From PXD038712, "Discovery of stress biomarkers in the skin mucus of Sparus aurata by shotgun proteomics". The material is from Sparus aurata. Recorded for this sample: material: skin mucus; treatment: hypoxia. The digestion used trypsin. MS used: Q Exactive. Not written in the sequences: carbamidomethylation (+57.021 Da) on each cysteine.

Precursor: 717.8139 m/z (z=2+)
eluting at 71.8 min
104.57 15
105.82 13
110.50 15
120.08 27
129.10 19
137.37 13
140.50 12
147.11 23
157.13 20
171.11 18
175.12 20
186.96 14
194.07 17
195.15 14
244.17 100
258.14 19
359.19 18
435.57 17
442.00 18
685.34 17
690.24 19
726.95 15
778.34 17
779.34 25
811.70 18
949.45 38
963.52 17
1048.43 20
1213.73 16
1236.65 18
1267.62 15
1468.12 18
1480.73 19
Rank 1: SGLEEDCVWDPK (fairly confident)
Modified residues: only the fixed ones | Elemental formula: C61H91N15O23S | Monoisotopic mass: 1433.6133 Da | Mass error: -0.0 ppm | Intensity explained: 29% | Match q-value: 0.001 | Observed mass: 1433.613 Da
Annotation: 244.17 (y2), 147.11 (y1), 1048.43 (y8), 129.10 (y1-H2O), 258.14 (b3), 359.19 (y3)